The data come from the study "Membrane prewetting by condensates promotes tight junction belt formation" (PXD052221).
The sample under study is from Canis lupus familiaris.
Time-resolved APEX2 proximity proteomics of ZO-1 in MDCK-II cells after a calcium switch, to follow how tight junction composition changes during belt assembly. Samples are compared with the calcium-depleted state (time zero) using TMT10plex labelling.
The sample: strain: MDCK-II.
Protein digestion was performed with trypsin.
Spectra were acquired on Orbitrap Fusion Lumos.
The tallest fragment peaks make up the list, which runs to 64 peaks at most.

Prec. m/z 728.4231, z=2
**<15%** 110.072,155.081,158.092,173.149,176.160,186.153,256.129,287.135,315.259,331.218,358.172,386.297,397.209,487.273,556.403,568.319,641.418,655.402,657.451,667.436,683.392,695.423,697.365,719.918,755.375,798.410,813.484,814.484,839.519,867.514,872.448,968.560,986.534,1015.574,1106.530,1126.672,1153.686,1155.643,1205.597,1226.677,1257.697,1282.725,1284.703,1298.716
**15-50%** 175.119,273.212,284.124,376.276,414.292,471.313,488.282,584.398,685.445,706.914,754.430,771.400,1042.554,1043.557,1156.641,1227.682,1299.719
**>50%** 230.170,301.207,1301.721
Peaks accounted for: 175.119 (y1 +R), 488.282 (y4 +LAE), 771.400 (y7 +PGE), 872.448 (y8 +T), 1042.554 (y10 +GL), 1155.643 (y11 +L), 301.207 (b1 +[+229.1629]-A), 414.292 (b2 +L), 471.313 (b3 +G), 584.398 (b4 +L), 685.445 (b5 +T), 839.519 (b7 +PG), 968.560 (b8 +E), 158.092 (y1-NH3), 287.135 (y2-NH3), 358.172 (y3-NH3), 667.436 (b5-H2O), 273.212 (a1), 386.297 (a2), 556.403 (a4), 657.451 (a5), 256.129 (internal TPG), 284.124 (internal PGE), 397.209 (internal PGEL), 230.170 (intact tag)
Hits:
1. [+229.1629]-ALGLTPGELAER - very high
Elemental formula: C61[13C]4H111N16[15N]O20
Error: +1.4 ppm
Bond coverage: 8 of 11
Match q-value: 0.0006
Source protein: Immunity related GTPase Q (IRGQ, A0A8C0SIP4)
Residues: 542-553
Precursor neutral mass: 1454.832 Da
Residues the ladder does not order: P6-G7, L9-E11